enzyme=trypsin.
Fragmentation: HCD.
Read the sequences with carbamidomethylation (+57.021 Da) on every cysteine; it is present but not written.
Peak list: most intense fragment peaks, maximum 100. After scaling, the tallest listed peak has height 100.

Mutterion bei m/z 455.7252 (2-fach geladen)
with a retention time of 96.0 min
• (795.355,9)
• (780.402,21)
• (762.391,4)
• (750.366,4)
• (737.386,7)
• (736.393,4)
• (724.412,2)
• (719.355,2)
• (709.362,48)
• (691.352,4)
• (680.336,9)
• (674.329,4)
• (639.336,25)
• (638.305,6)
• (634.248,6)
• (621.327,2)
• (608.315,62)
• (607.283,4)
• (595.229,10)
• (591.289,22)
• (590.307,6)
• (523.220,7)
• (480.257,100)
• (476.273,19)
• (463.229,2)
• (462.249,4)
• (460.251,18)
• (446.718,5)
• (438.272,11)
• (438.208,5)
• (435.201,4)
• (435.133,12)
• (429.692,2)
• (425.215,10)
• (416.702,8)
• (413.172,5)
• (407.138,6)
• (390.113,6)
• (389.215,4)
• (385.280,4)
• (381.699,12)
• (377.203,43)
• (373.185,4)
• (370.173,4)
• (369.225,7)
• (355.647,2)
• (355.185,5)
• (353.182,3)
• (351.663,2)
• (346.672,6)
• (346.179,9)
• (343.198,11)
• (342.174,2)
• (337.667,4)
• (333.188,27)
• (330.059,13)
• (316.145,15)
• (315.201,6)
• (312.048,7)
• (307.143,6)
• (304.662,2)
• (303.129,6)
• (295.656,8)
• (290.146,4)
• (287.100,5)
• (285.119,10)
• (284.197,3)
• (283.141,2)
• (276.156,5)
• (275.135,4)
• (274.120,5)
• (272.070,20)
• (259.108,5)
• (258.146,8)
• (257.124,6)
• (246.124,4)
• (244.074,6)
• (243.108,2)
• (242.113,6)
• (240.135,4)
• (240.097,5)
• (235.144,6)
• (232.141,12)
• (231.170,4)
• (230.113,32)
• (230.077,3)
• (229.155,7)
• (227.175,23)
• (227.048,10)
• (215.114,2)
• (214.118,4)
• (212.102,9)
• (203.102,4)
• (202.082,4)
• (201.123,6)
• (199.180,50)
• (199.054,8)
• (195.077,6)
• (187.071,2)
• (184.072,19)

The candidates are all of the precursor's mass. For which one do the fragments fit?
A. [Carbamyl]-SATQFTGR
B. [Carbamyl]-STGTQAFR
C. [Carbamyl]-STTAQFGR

Choice A, [Carbamyl]-SATQFTGR.

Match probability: 99%
Labelled peaks:
| m/z | ion |
|---|---|
| 232.141 | y2 |
| 333.188 | y3 |
| 480.257 | y4 |
| 608.315 | y5 |
| 304.662 | y5++ |
| 709.362 | y6 |
| 355.185 | y6++ |
| 780.402 | y7 |
| 202.082 | b2 |
| 303.129 | b3 |
| 215.114 | y2-NH3 |
| 462.249 | y4-H2O |
| 463.229 | y4-NH3 |
| 590.307 | y5-H2O |
| 591.289 | y5-NH3 |
| 295.656 | y5-H2O++ |
| 691.352 | y6-H2O |
| 346.179 | y6-H2O++ |
| 346.672 | y6-NH3++ |
| 762.391 | y7-H2O |
| 381.699 | y7-H2O++ |
| 184.072 | b2-H2O |
| 285.119 | b3-H2O |
| 275.135 | a3 |
| 446.718 | prec-H2O++ |
| 212.102 | internal-TQ-H2O |
| 230.113 | internal-TQ |